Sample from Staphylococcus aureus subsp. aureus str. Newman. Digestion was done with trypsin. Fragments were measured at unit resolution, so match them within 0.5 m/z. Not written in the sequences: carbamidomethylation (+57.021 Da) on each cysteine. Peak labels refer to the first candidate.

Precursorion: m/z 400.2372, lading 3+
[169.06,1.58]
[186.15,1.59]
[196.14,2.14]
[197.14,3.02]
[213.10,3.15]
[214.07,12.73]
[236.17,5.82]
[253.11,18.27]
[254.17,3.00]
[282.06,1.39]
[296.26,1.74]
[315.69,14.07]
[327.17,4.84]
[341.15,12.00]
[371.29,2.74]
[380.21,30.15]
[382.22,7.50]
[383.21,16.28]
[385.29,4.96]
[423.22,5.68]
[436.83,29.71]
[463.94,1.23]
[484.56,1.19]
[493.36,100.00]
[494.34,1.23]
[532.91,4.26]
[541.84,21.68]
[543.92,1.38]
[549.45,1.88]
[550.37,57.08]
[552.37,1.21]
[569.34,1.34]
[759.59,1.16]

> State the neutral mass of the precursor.
1197.690 Da, where the mass equals 3 times (m/z − 1.00728).

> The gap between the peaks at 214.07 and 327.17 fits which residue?
The gap comes to 113.10. The residue that fits is leucine or isoleucine (L/I), residue mass 113.08.

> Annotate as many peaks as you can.
315.69 -> y5^2, 380.21 -> y6^2 +E, 436.83 -> y7^2 +I, 493.36 -> y8^2 +L, 550.37 -> y9^2 +N, 214.07 -> b2 +VN, 327.17 -> b3 +L, 569.34 -> b5 +IE, 371.29 -> y6-H2O^2, 196.14 -> b2-H2O, 197.14 -> b2-NH3, 423.22 -> b4-NH3

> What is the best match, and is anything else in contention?
VNLIEMRPVK
P(correct): 0.99
Other candidates: none

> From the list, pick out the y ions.
y5, y6, y7, y8 and y9.

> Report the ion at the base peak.
The m/z 493.36 peak is y8^2, meaning the last 8 residues (LIEMRPVK), charge 2+.

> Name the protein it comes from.
Methylenetetrahydrofolate--tRNA-(uracil-5-)-methyltransferase TrmFO (trmFO, A6QGF1), residues 28 to 37.